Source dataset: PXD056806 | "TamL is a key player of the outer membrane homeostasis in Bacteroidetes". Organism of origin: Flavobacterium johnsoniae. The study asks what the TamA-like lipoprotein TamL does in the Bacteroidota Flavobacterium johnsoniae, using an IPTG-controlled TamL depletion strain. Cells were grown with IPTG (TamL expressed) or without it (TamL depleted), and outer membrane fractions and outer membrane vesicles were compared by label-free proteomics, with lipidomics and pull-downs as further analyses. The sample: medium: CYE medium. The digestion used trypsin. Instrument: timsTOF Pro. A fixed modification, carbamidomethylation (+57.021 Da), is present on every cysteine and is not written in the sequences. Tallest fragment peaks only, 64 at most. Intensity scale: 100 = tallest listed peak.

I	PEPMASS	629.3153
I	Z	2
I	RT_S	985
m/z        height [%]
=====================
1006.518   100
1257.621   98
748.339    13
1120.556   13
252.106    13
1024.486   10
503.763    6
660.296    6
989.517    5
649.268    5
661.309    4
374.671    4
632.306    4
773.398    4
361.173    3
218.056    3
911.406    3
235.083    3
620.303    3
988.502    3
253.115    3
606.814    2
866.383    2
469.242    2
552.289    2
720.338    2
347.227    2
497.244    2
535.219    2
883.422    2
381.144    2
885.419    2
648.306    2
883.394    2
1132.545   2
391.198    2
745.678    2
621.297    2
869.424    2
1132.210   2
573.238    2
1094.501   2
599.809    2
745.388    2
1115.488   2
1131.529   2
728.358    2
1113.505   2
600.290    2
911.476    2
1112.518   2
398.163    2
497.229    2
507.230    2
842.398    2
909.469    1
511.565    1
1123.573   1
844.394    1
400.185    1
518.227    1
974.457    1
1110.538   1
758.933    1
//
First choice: HNPGENVYISK, almost certain
Modified residues: none
Formula: C55H84N16O18
Precursor mass error: +0.9 ppm
Backbone bonds with an ion: 8 of 10
Source protein: Large ribosomal subunit protein bL27 (rpmA, A5FJP6)
Protein positions: 45-55
Protein's organism: Flavobacterium johnsoniae
Neutral mass: 1256.616 Da
Order not fixed by the main ion series: G4-E5, S10-K11
Marked peaks: y9 (1006.52) | prec (1257.62) | b7 (748.34) | y10 (1120.56) | b2 (252.11) | b9 (1024.49) | y9++ (503.76) | int PGENVY (660.30) | b6 (649.27) | b7++ (374.67) | b8 (911.41) | b2-NH3 (235.08) | prec-H2O++ (620.30) | y9-H2O (988.50) | a7 (720.34) | y3 (347.23) | b5 (535.22) | b10-NH3 (1094.50) | int NPGE (398.16) | a5 (507.23) | y8 (909.47) | int GENV (400.19)